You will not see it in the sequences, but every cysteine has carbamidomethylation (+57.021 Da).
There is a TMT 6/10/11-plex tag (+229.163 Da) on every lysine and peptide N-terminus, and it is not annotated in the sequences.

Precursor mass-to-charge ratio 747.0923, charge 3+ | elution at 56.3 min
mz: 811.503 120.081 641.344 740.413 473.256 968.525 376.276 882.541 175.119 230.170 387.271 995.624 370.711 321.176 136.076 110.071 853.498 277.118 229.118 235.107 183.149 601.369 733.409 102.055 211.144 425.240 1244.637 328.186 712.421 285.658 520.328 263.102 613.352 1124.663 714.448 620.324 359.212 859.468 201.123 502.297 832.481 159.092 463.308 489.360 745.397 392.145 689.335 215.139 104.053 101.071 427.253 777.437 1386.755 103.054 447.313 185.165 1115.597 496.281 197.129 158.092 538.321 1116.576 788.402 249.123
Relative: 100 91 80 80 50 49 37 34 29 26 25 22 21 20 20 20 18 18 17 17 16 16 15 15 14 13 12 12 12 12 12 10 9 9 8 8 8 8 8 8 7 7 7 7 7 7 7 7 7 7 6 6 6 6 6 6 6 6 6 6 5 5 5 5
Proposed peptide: ENPAVIDFELAPIVDLVR [0.99]
Mods: only the fixed ones
Elemental formula: C100[13C]4H168N23[15N]O30
Monoisotopic mass: 2238.2463 Da
Precursor error: +3.9 ppm
Cleavages seen: 15 of 17
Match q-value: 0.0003
From protein: Complement component C6 (C6, P13671)
Protein positions: 478-495
Taxon: Homo sapiens
Fragment ions:
- y1 +R, 175.12
- y3 +LV, 387.27
- y4 +D, 502.30
- y5 +V, 601.37
- y6 +I, 714.45
- y7 +P, 811.50
- y8 +A, 882.54
- y9 +L, 995.62
- y10 +E, 1124.66
- y12 +DF, 1386.76
- b1 +E, 359.21
- b2 +N, 473.26
- b4 +PA, 641.34
- b5 +V, 740.41
- b6 +I, 853.50
- b7 +D, 968.53
- b8 +F, 1115.60
- b9 +E, 1244.64
- y1-NH3, 158.09
- a4, 613.35
- a5, 712.42
- int(PI-CO), 183.15
- int(ID-CO), 201.12
- int(PI), 211.14
- int(ID), 229.12
- int(DF-CO), 235.11
- int(FE-CO), 249.12
- int(DF), 263.10
- int(FE), 277.12
- int(VID), 328.19
- int(DFE), 392.15
- int(PIVD), 425.24
- int(VDLV), 427.25
- int(PIVDL), 538.32
- imm E, 102.06
- imm F, 120.08
- intact tag, 230.17

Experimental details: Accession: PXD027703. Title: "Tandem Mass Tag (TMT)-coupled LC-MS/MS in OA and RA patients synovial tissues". Species sampled: Homo sapiens. Sample details: run type: fraction series; material: synovial tissue; mixed groups: rheumatoid arthritis pools and osteoarthritis pools; extract: high pH reversed-phase peptide fraction. Proteins were subjected to digestion with trypsin. Fragmentation was carried out by HCD, with Q Exactive as the instrument.